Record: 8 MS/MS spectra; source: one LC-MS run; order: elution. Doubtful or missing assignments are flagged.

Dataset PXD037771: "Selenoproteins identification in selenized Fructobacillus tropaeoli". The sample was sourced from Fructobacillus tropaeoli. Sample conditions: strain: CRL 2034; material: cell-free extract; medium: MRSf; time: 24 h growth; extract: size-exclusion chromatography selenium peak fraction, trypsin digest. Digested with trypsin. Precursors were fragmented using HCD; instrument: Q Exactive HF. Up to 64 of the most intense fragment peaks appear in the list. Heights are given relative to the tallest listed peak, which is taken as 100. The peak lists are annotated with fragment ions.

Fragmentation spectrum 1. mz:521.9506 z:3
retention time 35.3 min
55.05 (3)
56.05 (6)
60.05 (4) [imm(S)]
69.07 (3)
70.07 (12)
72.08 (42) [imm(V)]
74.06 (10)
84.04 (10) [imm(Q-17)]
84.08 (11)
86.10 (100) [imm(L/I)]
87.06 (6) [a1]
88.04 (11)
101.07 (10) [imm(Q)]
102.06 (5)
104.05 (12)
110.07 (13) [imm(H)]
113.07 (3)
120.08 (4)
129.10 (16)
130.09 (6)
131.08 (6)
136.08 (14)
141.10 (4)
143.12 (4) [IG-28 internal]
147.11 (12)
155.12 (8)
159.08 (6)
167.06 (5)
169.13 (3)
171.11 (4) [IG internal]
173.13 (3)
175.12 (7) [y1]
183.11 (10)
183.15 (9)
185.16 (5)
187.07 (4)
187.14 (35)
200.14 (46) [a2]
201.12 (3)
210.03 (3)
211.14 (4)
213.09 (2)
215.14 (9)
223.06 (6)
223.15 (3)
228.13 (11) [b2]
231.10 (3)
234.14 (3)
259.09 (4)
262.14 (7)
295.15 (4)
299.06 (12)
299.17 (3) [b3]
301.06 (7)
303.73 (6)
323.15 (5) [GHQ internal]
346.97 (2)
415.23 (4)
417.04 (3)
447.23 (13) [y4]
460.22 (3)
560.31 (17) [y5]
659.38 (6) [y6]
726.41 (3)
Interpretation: NLAGGHQNLVIGQSR (weak)

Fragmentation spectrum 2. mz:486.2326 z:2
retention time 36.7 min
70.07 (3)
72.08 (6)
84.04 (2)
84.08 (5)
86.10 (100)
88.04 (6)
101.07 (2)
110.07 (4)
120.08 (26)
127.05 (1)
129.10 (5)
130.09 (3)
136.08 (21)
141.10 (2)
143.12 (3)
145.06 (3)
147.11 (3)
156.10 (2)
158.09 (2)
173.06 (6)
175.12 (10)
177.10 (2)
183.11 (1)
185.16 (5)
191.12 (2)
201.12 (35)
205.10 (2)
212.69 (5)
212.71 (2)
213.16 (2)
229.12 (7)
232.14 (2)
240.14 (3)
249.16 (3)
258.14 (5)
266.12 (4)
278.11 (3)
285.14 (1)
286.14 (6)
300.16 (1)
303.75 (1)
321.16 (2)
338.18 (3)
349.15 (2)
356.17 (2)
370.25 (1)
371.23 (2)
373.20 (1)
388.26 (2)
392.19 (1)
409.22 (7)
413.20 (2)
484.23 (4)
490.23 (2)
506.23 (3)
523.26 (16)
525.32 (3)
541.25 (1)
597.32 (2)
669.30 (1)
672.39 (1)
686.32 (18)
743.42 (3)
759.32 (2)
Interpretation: none found
Several fragments fit a peptide of similar m/z: DIAFHQLK (2+, m/z 486.27): 147.11 -> y1, 229.12 -> b2, 300.16 -> b3, 388.26 -> y3, 525.32 -> y4, 672.39 -> y5, 743.42 -> y6

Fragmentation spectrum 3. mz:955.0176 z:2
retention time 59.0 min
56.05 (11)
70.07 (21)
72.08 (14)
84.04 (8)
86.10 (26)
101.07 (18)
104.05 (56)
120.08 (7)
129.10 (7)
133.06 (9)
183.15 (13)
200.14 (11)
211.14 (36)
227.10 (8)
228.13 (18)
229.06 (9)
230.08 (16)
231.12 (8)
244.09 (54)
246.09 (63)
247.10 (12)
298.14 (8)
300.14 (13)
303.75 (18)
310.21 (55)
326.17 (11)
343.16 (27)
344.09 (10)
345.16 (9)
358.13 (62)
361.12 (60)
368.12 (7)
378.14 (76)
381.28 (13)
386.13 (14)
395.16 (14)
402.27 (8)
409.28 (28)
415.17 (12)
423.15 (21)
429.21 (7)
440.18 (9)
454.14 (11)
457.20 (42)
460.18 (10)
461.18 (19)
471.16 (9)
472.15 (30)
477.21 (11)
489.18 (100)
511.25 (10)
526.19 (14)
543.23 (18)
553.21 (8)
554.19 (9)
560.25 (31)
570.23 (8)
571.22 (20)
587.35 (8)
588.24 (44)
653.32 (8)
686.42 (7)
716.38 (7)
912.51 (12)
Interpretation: none found

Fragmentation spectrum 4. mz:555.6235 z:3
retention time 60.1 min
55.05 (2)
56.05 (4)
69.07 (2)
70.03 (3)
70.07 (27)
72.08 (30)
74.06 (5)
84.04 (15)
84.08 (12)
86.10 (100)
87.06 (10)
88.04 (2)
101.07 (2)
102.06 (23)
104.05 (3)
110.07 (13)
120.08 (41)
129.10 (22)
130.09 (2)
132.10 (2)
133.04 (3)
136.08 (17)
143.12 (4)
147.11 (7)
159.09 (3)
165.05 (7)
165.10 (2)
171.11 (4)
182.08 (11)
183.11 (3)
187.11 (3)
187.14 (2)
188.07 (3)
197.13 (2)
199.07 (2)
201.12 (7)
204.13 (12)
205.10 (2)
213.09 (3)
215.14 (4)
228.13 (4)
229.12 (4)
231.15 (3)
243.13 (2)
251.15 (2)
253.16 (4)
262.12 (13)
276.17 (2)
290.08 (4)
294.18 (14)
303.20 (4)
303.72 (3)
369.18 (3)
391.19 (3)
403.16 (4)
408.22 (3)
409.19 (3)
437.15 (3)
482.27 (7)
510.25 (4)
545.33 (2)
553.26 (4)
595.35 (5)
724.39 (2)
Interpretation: unknown

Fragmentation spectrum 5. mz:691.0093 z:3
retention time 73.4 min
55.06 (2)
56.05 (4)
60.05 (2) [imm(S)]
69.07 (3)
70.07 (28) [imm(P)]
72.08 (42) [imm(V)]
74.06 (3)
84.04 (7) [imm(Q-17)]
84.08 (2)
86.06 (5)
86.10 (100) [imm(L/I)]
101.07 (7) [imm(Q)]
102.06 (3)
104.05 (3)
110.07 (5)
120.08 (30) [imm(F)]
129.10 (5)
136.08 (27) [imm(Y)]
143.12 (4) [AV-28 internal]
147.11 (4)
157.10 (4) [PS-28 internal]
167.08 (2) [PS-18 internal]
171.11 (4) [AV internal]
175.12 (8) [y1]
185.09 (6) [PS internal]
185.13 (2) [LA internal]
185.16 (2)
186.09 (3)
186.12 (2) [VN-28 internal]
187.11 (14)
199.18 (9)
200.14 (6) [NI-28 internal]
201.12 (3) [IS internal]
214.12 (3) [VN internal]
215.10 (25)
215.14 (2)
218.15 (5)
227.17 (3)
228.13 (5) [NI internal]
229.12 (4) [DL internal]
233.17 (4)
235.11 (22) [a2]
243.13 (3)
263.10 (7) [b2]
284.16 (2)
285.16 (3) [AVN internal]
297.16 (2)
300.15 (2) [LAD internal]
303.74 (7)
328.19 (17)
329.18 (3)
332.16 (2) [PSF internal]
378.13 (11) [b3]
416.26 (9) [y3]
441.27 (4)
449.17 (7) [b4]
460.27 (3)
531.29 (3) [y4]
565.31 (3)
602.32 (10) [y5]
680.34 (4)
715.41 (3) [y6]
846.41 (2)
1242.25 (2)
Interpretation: DFDAVNISYPSFLADLQR (strong)
Elemental formula: C94H139N23O30
Share of listed intensity explained: 70%
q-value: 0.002
Probable co-eluting peptide: DVLLFIDNIYR (2+, m/z 690.88): 215.10 -> b2, 328.19 -> b3, 441.27 -> b4, 565.31 -> y4, 680.34 -> y5

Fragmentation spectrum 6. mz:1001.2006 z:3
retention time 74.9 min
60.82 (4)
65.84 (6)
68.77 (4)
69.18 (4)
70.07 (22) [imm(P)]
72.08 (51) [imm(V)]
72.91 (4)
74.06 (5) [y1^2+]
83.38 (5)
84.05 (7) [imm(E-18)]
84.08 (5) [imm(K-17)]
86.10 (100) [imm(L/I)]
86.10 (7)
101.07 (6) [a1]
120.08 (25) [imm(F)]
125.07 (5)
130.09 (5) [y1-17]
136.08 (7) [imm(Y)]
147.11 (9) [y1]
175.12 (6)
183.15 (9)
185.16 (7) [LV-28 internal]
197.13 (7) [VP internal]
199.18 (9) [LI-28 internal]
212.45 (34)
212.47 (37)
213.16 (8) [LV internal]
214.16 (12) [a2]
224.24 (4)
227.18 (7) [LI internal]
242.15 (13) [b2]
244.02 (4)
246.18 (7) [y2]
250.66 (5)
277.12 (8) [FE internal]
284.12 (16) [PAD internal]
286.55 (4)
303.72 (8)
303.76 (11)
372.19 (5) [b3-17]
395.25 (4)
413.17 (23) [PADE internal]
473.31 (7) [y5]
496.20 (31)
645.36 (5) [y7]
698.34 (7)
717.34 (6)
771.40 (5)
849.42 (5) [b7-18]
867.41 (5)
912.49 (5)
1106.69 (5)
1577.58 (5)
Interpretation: QLFESYVPADETALVLIEPIQGDGGIVK (weak)

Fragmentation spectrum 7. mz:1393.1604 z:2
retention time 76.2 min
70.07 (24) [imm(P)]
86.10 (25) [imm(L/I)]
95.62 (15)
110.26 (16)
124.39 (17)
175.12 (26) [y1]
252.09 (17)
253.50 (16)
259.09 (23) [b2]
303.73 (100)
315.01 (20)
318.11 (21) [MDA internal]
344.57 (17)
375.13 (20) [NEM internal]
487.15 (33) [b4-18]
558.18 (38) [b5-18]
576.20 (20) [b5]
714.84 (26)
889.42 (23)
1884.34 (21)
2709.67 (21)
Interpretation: EEMDAVDANEMLVPEVLPAELWER (weak)

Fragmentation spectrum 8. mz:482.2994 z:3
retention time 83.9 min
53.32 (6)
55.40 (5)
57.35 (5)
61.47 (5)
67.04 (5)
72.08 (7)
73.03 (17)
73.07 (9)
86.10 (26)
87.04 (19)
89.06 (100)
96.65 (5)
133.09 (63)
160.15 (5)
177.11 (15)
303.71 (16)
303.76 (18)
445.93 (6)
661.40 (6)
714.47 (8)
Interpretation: unidentified